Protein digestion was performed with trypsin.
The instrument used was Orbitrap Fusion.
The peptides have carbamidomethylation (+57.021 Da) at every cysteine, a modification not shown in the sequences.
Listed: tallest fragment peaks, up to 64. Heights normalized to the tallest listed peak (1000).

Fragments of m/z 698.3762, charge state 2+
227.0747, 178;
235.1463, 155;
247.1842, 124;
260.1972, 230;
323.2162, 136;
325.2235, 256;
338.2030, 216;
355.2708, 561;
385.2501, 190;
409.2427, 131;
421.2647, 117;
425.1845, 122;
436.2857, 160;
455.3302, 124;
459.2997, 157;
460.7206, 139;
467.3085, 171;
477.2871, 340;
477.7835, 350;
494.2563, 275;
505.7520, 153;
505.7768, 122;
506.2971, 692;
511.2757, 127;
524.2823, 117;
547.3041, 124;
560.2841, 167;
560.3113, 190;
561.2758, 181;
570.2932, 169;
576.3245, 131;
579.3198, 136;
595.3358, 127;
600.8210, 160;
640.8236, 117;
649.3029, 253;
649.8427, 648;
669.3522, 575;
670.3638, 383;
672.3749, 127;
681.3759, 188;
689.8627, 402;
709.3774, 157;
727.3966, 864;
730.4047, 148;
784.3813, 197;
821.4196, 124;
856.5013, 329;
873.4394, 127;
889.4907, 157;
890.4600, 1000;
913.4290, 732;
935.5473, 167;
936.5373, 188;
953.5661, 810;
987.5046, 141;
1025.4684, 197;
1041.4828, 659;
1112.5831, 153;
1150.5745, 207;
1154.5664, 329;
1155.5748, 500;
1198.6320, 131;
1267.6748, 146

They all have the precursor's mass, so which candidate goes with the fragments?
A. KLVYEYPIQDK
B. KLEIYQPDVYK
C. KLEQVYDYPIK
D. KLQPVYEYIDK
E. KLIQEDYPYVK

E

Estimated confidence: 99%
Matched peaks:
890.4600 → b7
727.3966 → b6
913.4290 → y7
506.2971 → y4
1041.4828 → y8
669.3522 → y5
355.2708 → b3
689.8627 → p-NH3++
1154.5664 → y9
494.2563 → b8++
1150.5745 → b9
784.3813 → y6
709.3774 → b6-H2O
1267.6748 → y10
987.5046 → b8
409.2427 → y3
595.3358 → b5-NH3
873.4394 → b7-NH3